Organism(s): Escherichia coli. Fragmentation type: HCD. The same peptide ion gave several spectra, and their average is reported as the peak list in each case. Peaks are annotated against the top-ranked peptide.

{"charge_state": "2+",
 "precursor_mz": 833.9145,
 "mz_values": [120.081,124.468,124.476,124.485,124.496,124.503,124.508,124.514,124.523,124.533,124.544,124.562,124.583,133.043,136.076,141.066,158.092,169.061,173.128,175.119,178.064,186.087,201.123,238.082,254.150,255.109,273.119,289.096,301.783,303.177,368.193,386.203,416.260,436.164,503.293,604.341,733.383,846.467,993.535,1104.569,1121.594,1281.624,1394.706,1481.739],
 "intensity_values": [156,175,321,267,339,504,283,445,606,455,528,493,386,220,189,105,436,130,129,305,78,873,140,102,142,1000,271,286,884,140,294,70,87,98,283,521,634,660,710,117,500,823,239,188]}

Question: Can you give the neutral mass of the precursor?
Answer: 1665.814 Da, i.e. (m/z − 1.00728) × 2.

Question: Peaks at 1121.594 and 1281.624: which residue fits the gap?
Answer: The spacing comes out at 160.030. That corresponds to cysteine (C) with carbamidomethylation, residue mass 160.031.

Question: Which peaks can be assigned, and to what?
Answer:
y1 +R 175.119
y2 +Q 303.177
y3 +L 416.260
y4 +S 503.293
y5 +T 604.341
y6 +E 733.383
y7 +L 846.467
y8 +F 993.535
y9 +Q 1121.594
y10 +C(+57.02) 1281.624
y11 +L 1394.706
y12 +S 1481.739
b2 +NA 186.087
b3 +S 273.119
b4 +L 386.203
y9-NH3 1104.569
b2-NH3 169.061
b3-H2O 255.109
b4-H2O 368.193
a2 158.092
SL-CO internal 173.128
SL internal 201.123
C(+57.02)Q internal 289.096
C(+57.02)QF internal 436.164
imm. F 120.081
imm. C(cam) 133.043

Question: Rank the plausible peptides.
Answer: NASLC(+57.02)QFLETSLQR (99%)

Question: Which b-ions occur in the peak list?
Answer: b2, b3 and b4.

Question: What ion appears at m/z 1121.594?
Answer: The ion observed at m/z 1121.594 is y9. It represents the last 9 residues (QFLETSLQR), charge 1+.

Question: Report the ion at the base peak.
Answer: The peak at m/z 255.109 belongs to b3-H2O, i.e. the first 3 residues (NAS), charge 1+ after loss of water.